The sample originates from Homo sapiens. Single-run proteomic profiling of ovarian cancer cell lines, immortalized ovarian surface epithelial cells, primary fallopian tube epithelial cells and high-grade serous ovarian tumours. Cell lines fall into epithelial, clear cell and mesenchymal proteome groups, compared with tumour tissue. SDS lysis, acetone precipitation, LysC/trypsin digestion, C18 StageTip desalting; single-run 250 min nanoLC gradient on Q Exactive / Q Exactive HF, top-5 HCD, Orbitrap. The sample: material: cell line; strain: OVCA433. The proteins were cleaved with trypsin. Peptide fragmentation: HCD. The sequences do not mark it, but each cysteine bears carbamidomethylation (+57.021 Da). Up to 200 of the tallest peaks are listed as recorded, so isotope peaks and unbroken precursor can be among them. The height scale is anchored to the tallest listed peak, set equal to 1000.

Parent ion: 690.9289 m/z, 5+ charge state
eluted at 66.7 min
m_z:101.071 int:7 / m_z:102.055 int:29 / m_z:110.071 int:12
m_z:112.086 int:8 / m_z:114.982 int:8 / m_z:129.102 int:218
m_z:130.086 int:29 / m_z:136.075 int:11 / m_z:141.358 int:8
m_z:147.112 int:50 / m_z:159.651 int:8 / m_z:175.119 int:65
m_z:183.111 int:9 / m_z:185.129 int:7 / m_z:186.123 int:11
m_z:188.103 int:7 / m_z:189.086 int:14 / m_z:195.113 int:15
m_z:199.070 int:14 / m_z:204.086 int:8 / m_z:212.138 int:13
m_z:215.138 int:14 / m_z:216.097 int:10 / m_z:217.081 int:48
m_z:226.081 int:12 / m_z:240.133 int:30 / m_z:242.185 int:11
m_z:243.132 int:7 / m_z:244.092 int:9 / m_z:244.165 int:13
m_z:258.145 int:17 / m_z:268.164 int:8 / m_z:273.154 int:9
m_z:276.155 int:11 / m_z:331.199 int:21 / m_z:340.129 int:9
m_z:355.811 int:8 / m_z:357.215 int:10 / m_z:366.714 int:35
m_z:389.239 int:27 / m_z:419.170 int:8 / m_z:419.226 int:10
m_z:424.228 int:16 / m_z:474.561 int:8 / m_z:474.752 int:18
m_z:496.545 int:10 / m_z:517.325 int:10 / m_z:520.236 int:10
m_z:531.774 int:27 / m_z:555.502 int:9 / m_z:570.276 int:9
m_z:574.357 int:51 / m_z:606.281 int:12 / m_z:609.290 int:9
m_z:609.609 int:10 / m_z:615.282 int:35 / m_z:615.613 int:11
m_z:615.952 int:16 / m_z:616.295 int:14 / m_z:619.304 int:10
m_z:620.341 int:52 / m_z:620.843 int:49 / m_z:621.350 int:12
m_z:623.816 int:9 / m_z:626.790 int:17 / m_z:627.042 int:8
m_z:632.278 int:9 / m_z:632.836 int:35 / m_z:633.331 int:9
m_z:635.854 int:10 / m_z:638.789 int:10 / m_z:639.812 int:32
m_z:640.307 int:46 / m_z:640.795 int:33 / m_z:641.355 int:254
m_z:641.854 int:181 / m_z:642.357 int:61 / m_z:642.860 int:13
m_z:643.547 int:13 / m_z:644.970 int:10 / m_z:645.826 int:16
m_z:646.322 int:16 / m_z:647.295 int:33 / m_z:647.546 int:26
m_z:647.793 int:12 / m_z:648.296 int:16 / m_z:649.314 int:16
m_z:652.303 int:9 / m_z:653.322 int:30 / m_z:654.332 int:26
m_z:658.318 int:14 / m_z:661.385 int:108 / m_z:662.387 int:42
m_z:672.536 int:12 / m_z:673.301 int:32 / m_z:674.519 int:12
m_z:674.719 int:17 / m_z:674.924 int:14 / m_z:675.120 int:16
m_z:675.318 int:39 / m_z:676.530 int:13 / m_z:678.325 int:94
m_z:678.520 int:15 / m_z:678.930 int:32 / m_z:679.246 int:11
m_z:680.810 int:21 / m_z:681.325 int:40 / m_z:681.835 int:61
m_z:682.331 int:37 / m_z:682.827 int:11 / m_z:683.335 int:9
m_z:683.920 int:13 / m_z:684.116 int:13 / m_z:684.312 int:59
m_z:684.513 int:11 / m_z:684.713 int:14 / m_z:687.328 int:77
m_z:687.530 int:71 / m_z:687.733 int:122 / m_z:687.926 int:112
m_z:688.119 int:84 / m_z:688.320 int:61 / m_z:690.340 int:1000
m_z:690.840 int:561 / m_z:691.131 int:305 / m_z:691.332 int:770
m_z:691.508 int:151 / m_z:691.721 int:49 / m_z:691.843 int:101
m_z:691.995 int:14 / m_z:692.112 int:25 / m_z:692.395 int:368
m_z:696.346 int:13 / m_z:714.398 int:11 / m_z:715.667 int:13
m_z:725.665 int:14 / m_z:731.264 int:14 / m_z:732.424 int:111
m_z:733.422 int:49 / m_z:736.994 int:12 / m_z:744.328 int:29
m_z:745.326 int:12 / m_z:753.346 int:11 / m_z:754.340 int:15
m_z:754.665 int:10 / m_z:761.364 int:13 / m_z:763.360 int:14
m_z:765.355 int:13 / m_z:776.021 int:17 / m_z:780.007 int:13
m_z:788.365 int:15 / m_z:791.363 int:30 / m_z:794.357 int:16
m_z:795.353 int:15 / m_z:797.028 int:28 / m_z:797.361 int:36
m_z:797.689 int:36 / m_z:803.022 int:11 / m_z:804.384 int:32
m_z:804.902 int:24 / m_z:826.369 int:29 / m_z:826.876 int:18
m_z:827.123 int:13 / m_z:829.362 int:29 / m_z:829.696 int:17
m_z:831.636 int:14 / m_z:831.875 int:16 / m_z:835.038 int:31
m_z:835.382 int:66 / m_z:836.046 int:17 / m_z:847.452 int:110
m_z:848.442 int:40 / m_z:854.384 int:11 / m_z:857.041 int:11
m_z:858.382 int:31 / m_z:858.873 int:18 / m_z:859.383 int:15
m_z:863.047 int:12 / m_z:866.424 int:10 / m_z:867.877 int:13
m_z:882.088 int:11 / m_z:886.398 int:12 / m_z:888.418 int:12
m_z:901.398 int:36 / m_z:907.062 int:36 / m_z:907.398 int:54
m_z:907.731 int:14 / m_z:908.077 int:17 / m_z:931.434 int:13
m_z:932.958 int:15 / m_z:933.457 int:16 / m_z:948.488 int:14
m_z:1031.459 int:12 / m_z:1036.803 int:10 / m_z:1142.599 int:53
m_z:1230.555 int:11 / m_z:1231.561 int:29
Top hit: KM(ox)ENCLGESRHEVEKSEISENTDASGKIEK
Confidence in the match: very likely
Molecular formula: C139H232N42O56S2
Matched intensity: 22%
Backbone bonds with an ion: 17 of 29
Protein's organism: Homo sapiens
Measured neutral mass: 3449.608 Da
Order not shown by the fragments: K1-C5, L6-E12, S16-E17, S19-E20
Matched peaks:
imm(E): 102.055
imm(H): 110.071
imm(R-NH3): 112.086
y1-H2O: 129.102
y1-NH3: 130.086
y1: 147.112
b2-CH4SO: 212.138
int(ASG): 216.097
y2-H2O: 258.145
int(SGK): 273.154
y2: 276.155
y6^2: 331.199
b5^2: 340.129
int(VEK): 357.215
y7^2: 366.714
y3: 389.239
y8^2: 424.228
y9^2: 474.752
b12^3: 496.545
y4: 517.325
y10^2: 531.774
y5: 574.357
b15^3: 615.282
b15^3 isotope: 615.613
b15^3 2nd isotope: 615.952
y12^2: 639.812
y6: 661.385
y6 isotope: 662.387
b5: 679.246
p-H2O^5: 687.328
p-NH3^5: 687.530
p-NH3^5 isotope: 687.733
y13^2: 696.346
y7: 732.424
y7 isotope: 733.422
b12^2: 744.328
b20^3: 797.028
b20^3 isotope: 797.361
b20^3 2nd isotope: 797.689
y15^2: 804.384
b21^3: 835.038
y8: 847.452
b14^2: 858.382
b23^3: 907.062
b23^3 isotope: 907.398
b23^3 2nd isotope: 907.731
y17^2: 932.958
y17^2 isotope: 933.457
y9: 948.488